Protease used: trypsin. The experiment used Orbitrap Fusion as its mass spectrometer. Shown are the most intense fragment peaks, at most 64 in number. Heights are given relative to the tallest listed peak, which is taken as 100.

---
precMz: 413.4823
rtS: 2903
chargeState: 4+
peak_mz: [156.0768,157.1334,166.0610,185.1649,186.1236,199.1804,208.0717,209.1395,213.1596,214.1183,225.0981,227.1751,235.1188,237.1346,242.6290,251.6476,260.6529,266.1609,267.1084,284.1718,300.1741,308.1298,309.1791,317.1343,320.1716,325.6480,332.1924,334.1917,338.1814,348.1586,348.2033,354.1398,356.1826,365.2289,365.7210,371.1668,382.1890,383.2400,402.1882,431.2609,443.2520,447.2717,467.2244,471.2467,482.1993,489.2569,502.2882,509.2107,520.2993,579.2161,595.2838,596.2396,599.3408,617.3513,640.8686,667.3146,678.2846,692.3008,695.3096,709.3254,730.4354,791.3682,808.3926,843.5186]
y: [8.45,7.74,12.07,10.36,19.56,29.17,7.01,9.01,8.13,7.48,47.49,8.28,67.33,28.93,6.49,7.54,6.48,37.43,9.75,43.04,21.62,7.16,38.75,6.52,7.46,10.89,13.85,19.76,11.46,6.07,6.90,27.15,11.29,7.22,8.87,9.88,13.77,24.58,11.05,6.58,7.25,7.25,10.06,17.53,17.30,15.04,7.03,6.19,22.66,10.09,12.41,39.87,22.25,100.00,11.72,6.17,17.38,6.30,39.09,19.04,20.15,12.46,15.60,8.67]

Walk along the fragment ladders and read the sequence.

Since the precursor at m/z 413.4823 has charge 4+, its neutral mass is 1649.900 Da.

y fragments, read from the C-terminus, starting with one water and one proton (19.018):
y2 284.1718: +265.1540 = a gap that fits H + K (order open)
y3 383.2400: +99.0682 = V
y4 520.2993: +137.0593 = H
y5 617.3513: +97.0520 = P
y6 730.4354: +113.0841 = L/I
y7 843.5186: +113.0832 = L/I
Remaining mass between the last y ion and MH+: 807.39 = a gap, left open

b ions: N-terminus first, starting mass one proton (1.007):
b ion 338.1814: +337.1741 = a gap, left open
b ion 467.2244: +129.0430 = E
b ion 595.2838: +128.0594 = Q
b ion 709.3254: +114.0416 = N
b ion 808.3926: +99.0672 = V

These steps get as far as (337.1741 Da)EQNVLLPHV(265.1540 Da), leaving the gaps open. L = Leu or Ile.

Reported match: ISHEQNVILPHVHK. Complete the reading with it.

Gap 337.1741 -> ISH (337.175)
Gap 265.1540 -> HK (265.154)
Total: 1649.900 Da calculated, 1649.900 Da from the precursor.

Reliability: secure, 99%
Fragment matches:
- y(2), 284.17
- y(3), 383.24
- y(4), 520.30
- y(4) 2+, 260.65
- y(5), 617.35
- y(5) 2+, 309.18
- y(6), 730.44
- y(6) 2+, 365.72
- y(7), 843.52
- b(3), 338.18
- b(4), 467.22
- b(5), 595.28
- b(6), 709.33
- b(7), 808.39
- y(2)-H2O, 266.16
- y(3)-H2O, 365.23
- y(4)-H2O, 502.29
- b(3)-H2O, 320.17
- b(6)-NH3, 692.30
- b(7)-NH3, 791.37
- int(LPH), 348.20
- int(SHE), 354.14
- int(LPHV), 447.27
- int(PHVH), 471.25
- int(SHEQ), 482.20
- int(HEQN), 509.21